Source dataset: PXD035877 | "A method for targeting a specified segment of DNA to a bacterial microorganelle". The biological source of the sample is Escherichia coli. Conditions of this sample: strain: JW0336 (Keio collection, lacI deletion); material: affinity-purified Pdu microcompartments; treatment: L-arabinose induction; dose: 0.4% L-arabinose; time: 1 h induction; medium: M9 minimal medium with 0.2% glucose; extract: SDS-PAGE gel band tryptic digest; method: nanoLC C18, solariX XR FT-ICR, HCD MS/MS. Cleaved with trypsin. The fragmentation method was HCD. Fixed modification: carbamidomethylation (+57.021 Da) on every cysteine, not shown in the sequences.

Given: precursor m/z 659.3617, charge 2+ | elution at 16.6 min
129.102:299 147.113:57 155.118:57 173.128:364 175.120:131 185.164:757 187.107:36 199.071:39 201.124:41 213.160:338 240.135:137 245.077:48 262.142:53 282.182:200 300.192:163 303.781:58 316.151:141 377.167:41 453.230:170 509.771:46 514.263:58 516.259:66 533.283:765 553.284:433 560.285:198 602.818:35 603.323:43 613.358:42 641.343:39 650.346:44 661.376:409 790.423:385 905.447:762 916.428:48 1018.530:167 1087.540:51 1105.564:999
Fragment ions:
175.120,y1
533.283,y4
661.376,y5
790.423,y6
905.447,y7
453.230,y7²⁺
1018.530,y8
509.771,y8²⁺
1105.564,y9
553.284,y9²⁺
602.818,y10²⁺
213.160,b2
300.192,b3
516.259,y4-NH3
1087.540,y9-H2O
282.182,b3-H2O
185.164,a2
173.128,internal SI-CO
187.107,internal VS
201.124,internal SI
245.077,internal DE
316.151,internal SID
603.323,y10²⁺ 13C
Potential peptides:
#1 LVSIDEKPNFR (very strong, 99%)
Mods: none
Elemental formula: C59H96N16O18
Calculated monoisotopic mass: 1316.7089 Da
Share of listed intensity explained: 85%
Cleavages seen: 8 of 10
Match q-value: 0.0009
Order not fixed by the main ion series: P8-F10